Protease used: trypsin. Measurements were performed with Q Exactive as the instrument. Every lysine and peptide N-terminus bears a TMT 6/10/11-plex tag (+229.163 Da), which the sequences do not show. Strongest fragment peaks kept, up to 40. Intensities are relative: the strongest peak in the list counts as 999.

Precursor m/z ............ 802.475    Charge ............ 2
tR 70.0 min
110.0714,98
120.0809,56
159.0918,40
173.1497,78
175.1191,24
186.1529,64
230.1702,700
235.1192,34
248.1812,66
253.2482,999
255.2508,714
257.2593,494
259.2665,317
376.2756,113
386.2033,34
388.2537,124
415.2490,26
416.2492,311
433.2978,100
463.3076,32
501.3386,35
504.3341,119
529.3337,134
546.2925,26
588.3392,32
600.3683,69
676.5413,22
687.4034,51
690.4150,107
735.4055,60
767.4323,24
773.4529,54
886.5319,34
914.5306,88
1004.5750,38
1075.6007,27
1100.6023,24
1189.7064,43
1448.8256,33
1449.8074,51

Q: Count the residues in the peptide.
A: Residues: 10.

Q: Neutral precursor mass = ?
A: The calculation (m/z − 1.00728) × 2 returns 1602.935 Da.

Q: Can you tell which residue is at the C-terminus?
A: Lysine, i.e. K.

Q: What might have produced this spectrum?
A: WIASNLWAGK
Confidence: 0.99

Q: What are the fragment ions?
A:
376.2756  y1 +K
433.2978  y2 +G
504.3341  y3 +A
690.4150  y4 +W
1004.5750  y7 +SNL
1075.6007  y8 +A
416.2492  b1 +W
529.3337  b2 +I
600.3683  b3 +A
687.4034  b4 +S
914.5306  b6 +NL
1100.6023  b7 +W
388.2537  a1
501.3386  a2
886.5319  a6
386.2033  IASN internal
159.0918  imm(W)
230.1702  tag ion

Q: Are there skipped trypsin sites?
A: No missed sites.

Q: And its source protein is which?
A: Protein STRICTOSIDINE SYNTHASE-LIKE 10 (KIW84_032596, A0A9D4XUP5, Pisum sativum), residues 310 to 319.

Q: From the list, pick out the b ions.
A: b1, b2, b3, b4, b6 and b7.

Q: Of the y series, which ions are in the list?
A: y1, y2, y3, y4, y7 and y8.